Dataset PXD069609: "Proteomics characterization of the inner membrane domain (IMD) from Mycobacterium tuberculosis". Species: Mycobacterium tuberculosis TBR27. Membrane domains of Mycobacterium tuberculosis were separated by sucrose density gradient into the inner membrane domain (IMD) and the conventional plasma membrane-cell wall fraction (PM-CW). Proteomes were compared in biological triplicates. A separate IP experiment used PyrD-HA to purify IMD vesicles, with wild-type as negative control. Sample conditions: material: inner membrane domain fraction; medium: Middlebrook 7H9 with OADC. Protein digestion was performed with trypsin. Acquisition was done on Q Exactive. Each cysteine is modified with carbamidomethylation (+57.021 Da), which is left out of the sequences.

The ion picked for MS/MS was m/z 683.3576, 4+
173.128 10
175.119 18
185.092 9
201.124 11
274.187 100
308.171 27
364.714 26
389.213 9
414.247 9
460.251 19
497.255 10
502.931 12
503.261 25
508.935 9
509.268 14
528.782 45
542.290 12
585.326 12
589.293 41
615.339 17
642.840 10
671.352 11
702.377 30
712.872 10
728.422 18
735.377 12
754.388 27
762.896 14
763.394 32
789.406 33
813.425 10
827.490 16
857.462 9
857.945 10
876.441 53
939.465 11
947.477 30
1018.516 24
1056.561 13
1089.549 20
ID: HIHVQLVNDLNGTTVAAASSIEADVR
Estimated confidence: near certain, 99%
Formula: C116H192N36O40; Explained intensity: 77%; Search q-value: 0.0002; Source protein: Large ribosomal subunit protein uL18 (rplR, P9WHD1); Location: 41-66; Protein's organism: Mycobacterium tuberculosis; Neutral mass: 2729.401 Da; Residues the ladder does not order: H1-Q5, N8-D9, N11-V15
Matched peaks: 173.128 = internal TV-CO, 175.119 = y1, 201.124 = internal TV, 274.187 = y2, 308.171 = b5^2+, 364.714 = b6^2+, 389.213 = y3, 414.247 = b7^2+, 460.251 = y4, 528.782 = b9^2+, 585.326 = b10^2+, 589.293 = y5, 615.339 = b5, 702.377 = y6, 712.872 = b13-NH3^2+, 728.422 = b6, 762.896 = b14-H2O^2+, 763.394 = b14-NH3^2+, 789.406 = y7, 827.490 = b7, 876.441 = y8, 947.477 = y9, 1018.516 = y10, 1056.561 = b9, 1089.549 = y11